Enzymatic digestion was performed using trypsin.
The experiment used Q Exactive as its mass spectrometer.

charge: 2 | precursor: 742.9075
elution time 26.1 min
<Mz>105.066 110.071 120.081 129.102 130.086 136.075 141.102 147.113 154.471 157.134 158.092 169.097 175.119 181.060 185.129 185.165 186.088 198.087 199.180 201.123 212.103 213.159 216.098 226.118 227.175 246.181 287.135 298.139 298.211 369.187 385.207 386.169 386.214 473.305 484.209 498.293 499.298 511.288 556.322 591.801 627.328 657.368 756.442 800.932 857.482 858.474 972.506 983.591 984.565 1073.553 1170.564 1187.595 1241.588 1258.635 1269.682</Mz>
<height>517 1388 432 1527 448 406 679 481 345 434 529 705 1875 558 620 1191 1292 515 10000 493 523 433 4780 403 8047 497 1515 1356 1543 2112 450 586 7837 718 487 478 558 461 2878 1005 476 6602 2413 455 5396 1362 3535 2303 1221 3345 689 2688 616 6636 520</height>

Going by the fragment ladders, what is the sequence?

Precursor m/z 742.9075 at 2+ works out to 1483.800 Da neutral mass.

Take water plus a proton (19.018) as the start and read the y series from the C-terminus:
y1 175.119: +156.101 = R
y3 386.214: +211.095 = a gap that fits N + P (order open)
y4 499.298: +113.084 = L/I
y5 556.322: +57.024 = G
y6 657.368: +101.046 = T
y7 756.442: +99.074 = V
y8 857.482: +101.040 = T
y9 972.506: +115.024 = D
y10 1073.553: +101.047 = T
y11 1187.595: +114.042 = N
y12 1258.635: +71.040 = A
MH+ exceeds the last y ion by 226.17, corresponding to possibly L/I + L/I

b series, read from the N-terminus, beginning at a proton (1.007):
b2 227.175: +226.168 = possibly L/I + L/I
b3 298.211: +71.036 = A

That gives [226.168 Da]ANTDTVTGL[211.095 Da]R; these steps do not settle the rest. Mass does not tell L from I, so L stands for either.

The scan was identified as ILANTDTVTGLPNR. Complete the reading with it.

- IL: calculated 226.168, observed 226.168
- PN: calculated 211.096, observed 211.095
Peptide mass: 1483.799 Da (calculated).

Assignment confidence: almost certain
Identified fragments:
175.12 → y1 +R
386.21 → y3 +PN
499.30 → y4 +L
556.32 → y5 +G
657.37 → y6 +T
756.44 → y7 +V
857.48 → y8 +T
972.51 → y9 +D
1073.55 → y10 +T
1187.60 → y11 +N
1258.64 → y12 +A
227.18 → b2 +IL
298.21 → b3 +A
158.09 → y1-17
369.19 → y3-17
1170.56 → y11-17
1241.59 → y12-17
199.18 → a2
157.13 → internal LA-28
185.13 → internal LA
186.09 → internal AN
198.09 → internal NT-18
201.12 → internal TV
212.10 → internal PN
216.10 → internal NT
287.14 → internal ANT